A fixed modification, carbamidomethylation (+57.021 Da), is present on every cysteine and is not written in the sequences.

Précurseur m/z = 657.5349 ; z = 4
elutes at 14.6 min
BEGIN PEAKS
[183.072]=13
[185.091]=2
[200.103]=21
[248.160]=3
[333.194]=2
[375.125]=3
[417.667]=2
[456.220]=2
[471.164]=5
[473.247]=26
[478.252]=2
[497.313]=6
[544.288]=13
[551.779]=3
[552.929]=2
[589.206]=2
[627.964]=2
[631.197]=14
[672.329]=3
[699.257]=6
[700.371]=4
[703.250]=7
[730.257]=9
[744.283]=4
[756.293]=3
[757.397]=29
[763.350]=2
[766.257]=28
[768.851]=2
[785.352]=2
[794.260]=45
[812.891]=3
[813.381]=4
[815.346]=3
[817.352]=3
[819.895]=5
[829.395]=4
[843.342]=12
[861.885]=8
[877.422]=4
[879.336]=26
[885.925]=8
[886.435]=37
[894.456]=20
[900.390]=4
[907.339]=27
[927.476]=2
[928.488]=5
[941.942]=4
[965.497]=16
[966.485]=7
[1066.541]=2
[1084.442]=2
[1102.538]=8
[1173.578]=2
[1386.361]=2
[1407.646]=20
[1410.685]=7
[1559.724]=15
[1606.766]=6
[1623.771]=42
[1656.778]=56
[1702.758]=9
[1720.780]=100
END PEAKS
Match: GM[Oxidation]HECYLPSESM[Oxidation]AHAHGGVAPSNR
Probability: 0.99
Competing matches: none
Chemical formula: C107H163N35O37S3; Calculated monoisotopic mass: 2626.1111 Da; Mass error: -0.2 ppm; Share of listed intensity explained: 60%; Cleavages seen: 14 of 23; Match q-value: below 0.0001; Neutral mass: 2626.110 Da; Residues the ladder does not order: G1-E4, P8-S9, S11-M12, G18-V19, P21-R24
Ions assigned: y4 = 473.247, y5 = 544.288, y7 = 700.371, y8 = 757.397, y9 = 894.456, y10 = 965.497, y11 = 1102.538, y11²⁺ = 551.779, y12 = 1173.578, y14 = 1407.646, y15²⁺ = 768.851, y17 = 1720.780, b4 = 471.164, b5 = 631.197, b6 = 794.260, b7 = 907.339, y4-NH3 = 456.220, y9-NH3 = 877.422, y16-CH4SO = 1559.724, y17-CH4SO = 1656.778, y17-H2O = 1702.758, b6-CH4SO = 730.257, b7-CH4SO = 843.342, PS internal = 185.091

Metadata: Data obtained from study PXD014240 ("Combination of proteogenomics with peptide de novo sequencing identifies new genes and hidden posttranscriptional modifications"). Sample source (organism): Sordaria macrospora. Recorded for this sample: strain: R19027 (wild type); genotype: wild type; genome: PRJNA391581; material: mycelium; time: 7 days; medium: BMM liquid medium; method: trypsin digestion, pH 8. The digesting enzyme was trypsin.